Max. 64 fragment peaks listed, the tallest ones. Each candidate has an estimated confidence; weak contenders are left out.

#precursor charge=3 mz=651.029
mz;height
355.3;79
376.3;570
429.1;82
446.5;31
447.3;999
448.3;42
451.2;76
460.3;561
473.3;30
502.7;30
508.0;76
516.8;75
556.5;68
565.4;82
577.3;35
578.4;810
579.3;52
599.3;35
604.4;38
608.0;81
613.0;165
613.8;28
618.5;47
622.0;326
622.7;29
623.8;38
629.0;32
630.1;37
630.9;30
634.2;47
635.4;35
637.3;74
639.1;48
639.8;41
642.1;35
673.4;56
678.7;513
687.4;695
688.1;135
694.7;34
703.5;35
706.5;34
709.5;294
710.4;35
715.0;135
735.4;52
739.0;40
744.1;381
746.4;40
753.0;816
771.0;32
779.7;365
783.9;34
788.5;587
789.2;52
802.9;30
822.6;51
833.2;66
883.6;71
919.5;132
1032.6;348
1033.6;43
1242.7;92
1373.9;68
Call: NATVHPGLELPLMMAK[TMT6plex] (99%)
Molecular formula: C84[13C]4H148N21[15N]O23S2
Theoretical neutral mass: 1950.0634 Da
Intensity explained: 83%
Bond coverage: 9 of 15
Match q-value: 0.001
Neutral mass: 1950.065 Da
Order not fixed by the main ion series: N1-A2, V4-H5, P6-E9, L10-P11
Ions assigned:
y2: 447.3
b14^2: 753.0
y3: 578.4
b13^2: 687.4
b15^2: 788.5
y1: 376.3
b9^2: 460.3
b13-18^2: 678.7
b14-18^2: 744.1
b15-18^2: 779.7
b10 or y7: 1032.6
b12^2: 622.0
y4: 709.5
b12-18^2: 613.0
y11^2: 715.0
y6 or b9: 919.5
b12: 1242.7
b11^2: 565.4
y4^2: 355.3
y14^2: 883.6
b13: 1373.9
y13^2: 833.2
y3 iso1: 579.3
y5: 822.6
y2 iso1: 448.3
y4 iso1: 710.4
y9-18^2: 629.0

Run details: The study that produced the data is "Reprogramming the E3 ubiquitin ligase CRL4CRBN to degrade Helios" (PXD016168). Taxonomy: Homo sapiens. Experimental condition: run type: fraction series; strain: Jurkat; material: cells; health: T-cell acute lymphoblastic leukemia cell line; time: 4 hours; tmt channels: vehicle (DMSO) x3, ALV1 1 µM, ALV2 1 µM; fraction: 11. Cleavage enzyme: trypsin. Instrument and fragmentation method: Orbitrap Fusion Lumos, CID. Expect fragment mass errors of up to 0.5 m/z.